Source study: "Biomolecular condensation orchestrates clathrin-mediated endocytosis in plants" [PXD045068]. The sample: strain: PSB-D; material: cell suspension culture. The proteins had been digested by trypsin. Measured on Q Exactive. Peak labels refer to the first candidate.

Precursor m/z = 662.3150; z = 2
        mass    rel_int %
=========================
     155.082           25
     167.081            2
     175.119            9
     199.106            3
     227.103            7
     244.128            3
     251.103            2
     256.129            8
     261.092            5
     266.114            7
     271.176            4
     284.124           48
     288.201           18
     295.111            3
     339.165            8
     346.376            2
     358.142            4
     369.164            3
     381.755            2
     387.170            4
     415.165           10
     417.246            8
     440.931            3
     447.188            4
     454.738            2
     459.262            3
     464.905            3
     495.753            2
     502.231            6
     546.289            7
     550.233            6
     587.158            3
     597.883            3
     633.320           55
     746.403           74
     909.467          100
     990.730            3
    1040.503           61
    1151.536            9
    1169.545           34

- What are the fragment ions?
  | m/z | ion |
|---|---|
| 155.082 | b2 |
| 175.119 | y1 |
| 199.106 | int(PE-CO) |
| 227.103 | int(PE) |
| 256.129 | a3 |
| 261.092 | int(EM) |
| 266.114 | b3-H2O |
| 271.176 | y2-NH3 |
| 284.124 | b3 |
| 288.201 | y2 |
| 295.111 | int(MY) |
| 358.142 | int(PEM) |
| 387.170 | a4 |
| 415.165 | b4 |
| 417.246 | y3 |
| 546.289 | y4 |
| 633.320 | y5 |
| 746.403 | y6 |
| 909.467 | y7 |
| 1040.503 | y8 |
| 1151.536 | y9-H2O |
| 1169.545 | y9 |

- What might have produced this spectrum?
  GPEMYISEEIR
Posterior probability: 0.99
Other contenders: none close